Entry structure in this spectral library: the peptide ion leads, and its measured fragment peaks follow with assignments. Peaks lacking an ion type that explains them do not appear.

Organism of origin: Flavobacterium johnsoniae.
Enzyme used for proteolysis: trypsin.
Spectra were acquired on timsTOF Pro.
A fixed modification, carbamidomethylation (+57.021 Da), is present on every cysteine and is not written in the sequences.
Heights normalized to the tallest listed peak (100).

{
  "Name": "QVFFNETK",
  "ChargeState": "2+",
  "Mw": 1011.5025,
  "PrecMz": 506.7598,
  "mzs": [244.090, 248.157, 359.191, 391.157, 393.193, 474.219, 491.244, 492.210, 504.256, 538.226, 618.303, 620.304, 621.288, 638.313, 747.349, 767.360, 768.360, 785.384],
  "intensities": [7, 15, 12, 10, 6, 4, 41, 5, 7, 7, 8, 10, 8, 79, 17, 6, 7, 100],
  "label": ["NE internal", "y2", "y3-18", "FNE internal", "y6^2+", "y4-17", "y4", "FNET internal", "b4-18", "FFNE internal", "b5-18", "y5-18", "y5-17", "y5", "b6-18", "y6-18", "y6-17", "y6"]
}
Chance of being right: 99%